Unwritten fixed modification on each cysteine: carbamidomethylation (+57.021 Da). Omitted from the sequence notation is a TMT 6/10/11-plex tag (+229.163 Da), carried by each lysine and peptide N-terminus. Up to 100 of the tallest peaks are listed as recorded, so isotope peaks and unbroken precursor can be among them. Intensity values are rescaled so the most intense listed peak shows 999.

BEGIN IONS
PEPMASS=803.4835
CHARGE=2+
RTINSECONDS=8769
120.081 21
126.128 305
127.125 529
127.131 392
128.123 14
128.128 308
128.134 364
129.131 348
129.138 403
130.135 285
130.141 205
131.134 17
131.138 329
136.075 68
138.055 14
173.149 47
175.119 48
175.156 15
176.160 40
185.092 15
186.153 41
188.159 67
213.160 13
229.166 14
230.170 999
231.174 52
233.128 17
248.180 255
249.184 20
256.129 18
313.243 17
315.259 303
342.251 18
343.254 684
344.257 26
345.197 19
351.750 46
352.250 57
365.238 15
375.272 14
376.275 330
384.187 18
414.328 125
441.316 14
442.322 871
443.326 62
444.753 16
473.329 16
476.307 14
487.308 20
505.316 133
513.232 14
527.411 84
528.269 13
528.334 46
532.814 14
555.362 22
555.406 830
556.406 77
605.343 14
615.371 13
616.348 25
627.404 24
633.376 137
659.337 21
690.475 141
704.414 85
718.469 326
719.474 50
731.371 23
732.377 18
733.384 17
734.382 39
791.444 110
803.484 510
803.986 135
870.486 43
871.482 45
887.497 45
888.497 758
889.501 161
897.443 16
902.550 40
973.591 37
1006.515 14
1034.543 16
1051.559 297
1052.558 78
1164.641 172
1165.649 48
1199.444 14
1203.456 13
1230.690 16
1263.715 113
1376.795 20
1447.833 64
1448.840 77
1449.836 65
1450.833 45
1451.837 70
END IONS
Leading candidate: LVLYPSAQEK
P(correct): 99%
Mods: only the fixed ones
Elemental formula: C69[13C]8H126N14[15N]2O20
Calculated monoisotopic mass: 1604.9543 Da
Share of listed intensity explained: 88%
Backbone bonds with an ion: 9 of 9
From protein: 2',5'-phosphodiesterase 12 (PDE12, Q6L8Q7)
Protein's organism: Homo sapiens
What each peak is:
tag reporter 126.128
tag reporter 127.125
tag reporter 127.131
tag reporter 128.123
tag reporter 128.128
tag reporter 128.134
tag reporter 129.131
tag reporter 129.138
tag reporter 130.135
tag reporter 130.141
tag reporter 131.134
tag reporter 131.138
immonium Y 136.075
int PS 185.092
int VL 213.160
whole tag 230.170
whole tag isotope 231.174
int PSA 256.129
a1 315.259
b1 343.254
b1 isotope 344.257
y1 376.275
int PSAQ 384.187
a2 414.328
b2 442.322
b2 isotope 443.326
y6++ 444.753
y2-H2O 487.308
y2 505.316
int PSAQE 513.232
a3 527.411
b3 555.406
b3 isotope 556.406
y3-H2O 615.371
y3-NH3 616.348
y3 633.376
a4 690.475
y4 704.414
b4 718.469
b4 isotope 719.474
y5 791.444
prec++ 803.484
prec++ isotope 803.986
y6-H2O 870.486
y6-H2O isotope 871.482
y6 888.497
y6 isotope 889.501
b6 902.550
b7 973.591
y7-NH3 1034.543
y7 1051.559
y7 isotope 1052.558
y8 1164.641
y8 isotope 1165.649
b9 1230.690
y9 1263.715

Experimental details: Taxonomy: Homo sapiens. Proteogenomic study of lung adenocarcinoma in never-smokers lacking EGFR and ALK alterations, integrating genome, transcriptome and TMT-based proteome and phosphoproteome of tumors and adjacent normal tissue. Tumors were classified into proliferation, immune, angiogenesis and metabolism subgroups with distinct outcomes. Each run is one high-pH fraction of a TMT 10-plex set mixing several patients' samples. The proteins underwent trypsin digestion. Mass spectrometer: Q Exactive. Fragmentation method: HCD.